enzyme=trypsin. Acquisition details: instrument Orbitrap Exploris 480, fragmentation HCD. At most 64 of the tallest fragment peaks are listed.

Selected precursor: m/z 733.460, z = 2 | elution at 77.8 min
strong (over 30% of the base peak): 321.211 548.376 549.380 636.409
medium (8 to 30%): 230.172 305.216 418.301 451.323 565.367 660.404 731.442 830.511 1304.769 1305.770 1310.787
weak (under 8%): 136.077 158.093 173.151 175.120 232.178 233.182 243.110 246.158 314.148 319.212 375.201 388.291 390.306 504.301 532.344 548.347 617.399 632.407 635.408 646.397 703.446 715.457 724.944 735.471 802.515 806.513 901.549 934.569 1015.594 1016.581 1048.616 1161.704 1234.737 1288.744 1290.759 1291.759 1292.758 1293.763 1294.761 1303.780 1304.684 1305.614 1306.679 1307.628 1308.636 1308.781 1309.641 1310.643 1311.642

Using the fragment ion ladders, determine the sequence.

The neutral mass calculated from the precursor m/z 733.460 and charge 2+ is 1464.905 Da.

y ladder as read from the C-terminus, with water plus a proton (19.018) as the base:
y1 451.323: +432.305 = K(+304.21)
y2 565.367: +114.044 = N
y3 636.409: +71.042 = A
y4 735.471: +99.062 = V
y5 806.513: +71.042 = A
y6 934.569: +128.056 = Q
y7 1048.616: +114.047 = N
Mass difference, last y ion to MH+: 417.30 = L/I with the terminal +304.21

In the b series, reading runs from the N-terminus and begins at a proton (1.007):
b1 418.301: +417.294 = L/I with the terminal +304.21
b2 532.344: +114.043 = N
b3 660.404: +128.060 = Q
b4 731.442: +71.038 = A
b5 830.511: +99.069 = V
b6 901.549: +71.038 = A
b7 1015.594: +114.045 = N
Last b ion to MH+ minus water: 432.31 = K(+304.21)

The matching sequence is (+304.21)-LNQAVANK(+304.21), which has a calculated mass of 1464.891 Da. These steps cannot tell L from I.

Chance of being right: 99%
Matched peaks: 636.409 = y3 | 305.216 = whole tag | 731.442 = b4 | 451.323 = y1 | 830.511 = b5 | 418.301 = b1 | 660.404 = b3 | 565.367 = y2 | 390.306 = a1 | 735.471 = y4 | 901.549 = b6 | 532.344 = b2 | 806.513 = y5 | 1048.616 = y7 | 724.944 = prec-NH3++ | 703.446 = a4 | 802.515 = a5 | 1015.594 = b7 | 632.407 = a3 | 934.569 = y6 | 314.148 = NQA internal